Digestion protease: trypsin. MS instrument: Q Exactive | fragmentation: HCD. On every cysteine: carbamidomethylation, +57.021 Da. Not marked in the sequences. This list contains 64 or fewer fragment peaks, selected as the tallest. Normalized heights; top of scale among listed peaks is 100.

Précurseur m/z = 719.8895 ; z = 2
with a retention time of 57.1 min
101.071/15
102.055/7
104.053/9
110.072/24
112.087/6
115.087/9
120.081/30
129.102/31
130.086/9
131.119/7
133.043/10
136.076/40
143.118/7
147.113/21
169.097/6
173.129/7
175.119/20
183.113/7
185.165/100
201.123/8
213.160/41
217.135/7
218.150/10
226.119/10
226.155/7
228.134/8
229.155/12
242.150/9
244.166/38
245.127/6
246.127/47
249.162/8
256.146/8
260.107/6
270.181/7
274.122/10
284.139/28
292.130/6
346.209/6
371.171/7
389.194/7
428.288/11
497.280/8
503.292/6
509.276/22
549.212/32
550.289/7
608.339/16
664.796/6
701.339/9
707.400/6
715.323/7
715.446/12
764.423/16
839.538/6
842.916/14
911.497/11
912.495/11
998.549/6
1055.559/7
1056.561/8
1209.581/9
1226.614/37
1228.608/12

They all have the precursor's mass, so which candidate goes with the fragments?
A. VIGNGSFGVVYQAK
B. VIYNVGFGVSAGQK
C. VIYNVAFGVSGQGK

A.

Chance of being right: 0.99
Annotation: Q immonium 101.07, F immonium 120.08, y_1-H2O 129.10, y_1-NH3 130.09, Y immonium 136.08, y_1 147.11, a_2 185.17, y_2-NH3 201.12, b_2 213.16, y_2 218.15, b_3 270.18, YQ internal 292.13, y_3 346.21, y_4 509.28, y_5 608.34, y_6 707.40, y_7 764.42, y_8 911.50, b_10-H2O 912.50, y_10 1055.56, y_10 isotope 1056.56, y_12-NH3 1209.58, y_12 1226.61